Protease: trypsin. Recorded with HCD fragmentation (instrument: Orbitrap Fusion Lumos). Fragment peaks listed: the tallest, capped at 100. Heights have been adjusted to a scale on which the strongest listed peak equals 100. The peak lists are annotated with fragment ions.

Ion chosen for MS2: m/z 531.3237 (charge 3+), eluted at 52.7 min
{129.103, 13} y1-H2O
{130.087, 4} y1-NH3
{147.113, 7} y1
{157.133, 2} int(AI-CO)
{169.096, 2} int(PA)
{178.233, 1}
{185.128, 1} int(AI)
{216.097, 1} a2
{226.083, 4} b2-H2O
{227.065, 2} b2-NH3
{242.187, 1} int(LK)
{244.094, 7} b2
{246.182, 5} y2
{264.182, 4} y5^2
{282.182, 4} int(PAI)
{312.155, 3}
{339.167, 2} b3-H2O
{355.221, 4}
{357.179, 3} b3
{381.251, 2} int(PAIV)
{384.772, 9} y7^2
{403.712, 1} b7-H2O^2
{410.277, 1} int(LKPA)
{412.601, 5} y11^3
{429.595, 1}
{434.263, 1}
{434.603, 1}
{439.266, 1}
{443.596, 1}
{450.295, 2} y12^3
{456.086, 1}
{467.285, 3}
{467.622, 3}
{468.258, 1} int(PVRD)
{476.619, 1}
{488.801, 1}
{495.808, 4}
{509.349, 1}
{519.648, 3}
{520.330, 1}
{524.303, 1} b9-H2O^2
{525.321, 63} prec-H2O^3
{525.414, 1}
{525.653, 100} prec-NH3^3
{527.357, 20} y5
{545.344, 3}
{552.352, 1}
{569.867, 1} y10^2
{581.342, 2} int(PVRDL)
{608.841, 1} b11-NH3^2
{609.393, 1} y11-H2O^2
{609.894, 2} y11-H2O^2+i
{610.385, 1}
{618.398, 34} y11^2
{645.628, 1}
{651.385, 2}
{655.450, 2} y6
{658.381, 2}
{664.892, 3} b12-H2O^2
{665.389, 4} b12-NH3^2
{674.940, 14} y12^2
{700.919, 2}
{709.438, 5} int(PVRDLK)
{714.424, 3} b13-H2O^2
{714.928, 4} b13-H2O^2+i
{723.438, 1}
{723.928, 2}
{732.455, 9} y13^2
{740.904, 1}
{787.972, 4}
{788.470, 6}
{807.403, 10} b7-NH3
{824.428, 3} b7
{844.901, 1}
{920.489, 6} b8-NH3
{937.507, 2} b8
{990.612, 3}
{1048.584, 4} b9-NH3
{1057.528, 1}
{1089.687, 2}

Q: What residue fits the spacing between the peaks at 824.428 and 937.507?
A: The residue mass of leucine or isoleucine (L/I) is 113.084, which matches the gap of 113.079.

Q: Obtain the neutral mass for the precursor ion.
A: M = (m/z − 1.00728) × 3 = 1590.949 Da.

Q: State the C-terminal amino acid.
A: Residue: lysine (K).

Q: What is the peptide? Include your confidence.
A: QDIPVRDLKPAIVK
Assignment confidence: secure, 99%